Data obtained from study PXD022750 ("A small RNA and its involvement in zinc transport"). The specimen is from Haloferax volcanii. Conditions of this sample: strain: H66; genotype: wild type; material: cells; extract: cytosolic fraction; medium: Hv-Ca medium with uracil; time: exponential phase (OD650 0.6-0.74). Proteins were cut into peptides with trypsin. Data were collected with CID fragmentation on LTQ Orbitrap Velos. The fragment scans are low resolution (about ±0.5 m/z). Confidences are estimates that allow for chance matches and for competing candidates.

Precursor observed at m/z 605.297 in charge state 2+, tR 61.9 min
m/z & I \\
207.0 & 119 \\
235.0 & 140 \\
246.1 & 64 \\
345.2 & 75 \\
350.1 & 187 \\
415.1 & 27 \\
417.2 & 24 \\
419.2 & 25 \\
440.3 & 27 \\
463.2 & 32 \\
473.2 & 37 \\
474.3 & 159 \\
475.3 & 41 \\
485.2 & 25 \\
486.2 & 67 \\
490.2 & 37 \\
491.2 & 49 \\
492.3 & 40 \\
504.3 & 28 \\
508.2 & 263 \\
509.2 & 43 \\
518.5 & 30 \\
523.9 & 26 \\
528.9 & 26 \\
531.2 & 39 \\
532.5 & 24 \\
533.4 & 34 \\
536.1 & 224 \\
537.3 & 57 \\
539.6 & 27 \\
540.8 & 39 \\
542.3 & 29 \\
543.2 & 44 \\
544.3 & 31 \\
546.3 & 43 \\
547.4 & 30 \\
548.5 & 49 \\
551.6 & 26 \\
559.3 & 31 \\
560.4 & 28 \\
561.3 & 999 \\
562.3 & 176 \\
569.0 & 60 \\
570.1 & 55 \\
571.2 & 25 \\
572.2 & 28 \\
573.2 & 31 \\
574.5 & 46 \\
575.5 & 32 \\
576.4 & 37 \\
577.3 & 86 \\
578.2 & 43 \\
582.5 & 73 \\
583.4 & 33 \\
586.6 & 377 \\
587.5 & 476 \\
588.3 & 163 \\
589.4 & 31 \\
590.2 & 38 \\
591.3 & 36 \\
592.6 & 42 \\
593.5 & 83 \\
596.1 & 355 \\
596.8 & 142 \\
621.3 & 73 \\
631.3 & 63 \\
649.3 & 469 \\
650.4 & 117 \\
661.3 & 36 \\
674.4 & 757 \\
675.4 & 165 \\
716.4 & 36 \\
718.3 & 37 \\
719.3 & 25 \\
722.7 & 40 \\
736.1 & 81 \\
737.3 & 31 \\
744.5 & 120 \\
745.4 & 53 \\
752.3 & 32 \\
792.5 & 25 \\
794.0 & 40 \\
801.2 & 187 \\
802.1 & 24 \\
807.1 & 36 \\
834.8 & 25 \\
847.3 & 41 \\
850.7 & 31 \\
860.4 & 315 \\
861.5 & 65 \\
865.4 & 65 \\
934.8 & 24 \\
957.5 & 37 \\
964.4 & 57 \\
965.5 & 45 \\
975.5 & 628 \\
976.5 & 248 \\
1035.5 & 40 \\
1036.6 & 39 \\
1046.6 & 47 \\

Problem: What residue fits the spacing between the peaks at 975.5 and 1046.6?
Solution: The interval measures 71.1 and matches alanine (A), residue mass 71.0.

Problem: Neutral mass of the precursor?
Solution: The neutral mass is 1208.579 Da, from (m/z − 1.00728) × 2.

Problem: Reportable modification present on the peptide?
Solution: No modification to report.

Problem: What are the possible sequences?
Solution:
* YADWLSEVAR	secure

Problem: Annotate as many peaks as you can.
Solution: {"y2": 246.1, "y3": 345.2, "y4": 474.3, "y5": 561.3, "y6": 674.4, "y7": 860.4, "y8": 975.5, "y9": 1046.6, "b2": 235.0, "b3": 350.1, "b4": 536.1, "b5": 649.3, "b7": 865.4, "b8": 964.4, "b9": 1035.5, "y5-18": 543.2, "y8-18": 957.5, "b5-18": 631.3, "b6-18": 718.3, "b7-18": 847.3, "a2": 207.0, "a4": 508.2, "prec-18^2": 596.1, "y4 M+1": 475.3, "b4 M+1": 537.3, "y5 M+1": 562.3, "b5 M+1": 650.4, "y6 M+1": 675.4, "y7 M+1": 861.5, "b8 M+1": 965.5, "y8 M+1": 976.5}

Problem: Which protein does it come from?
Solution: ABC transporter permease (JK351_14500, A0A8T5D1R1), residues 69 to 78.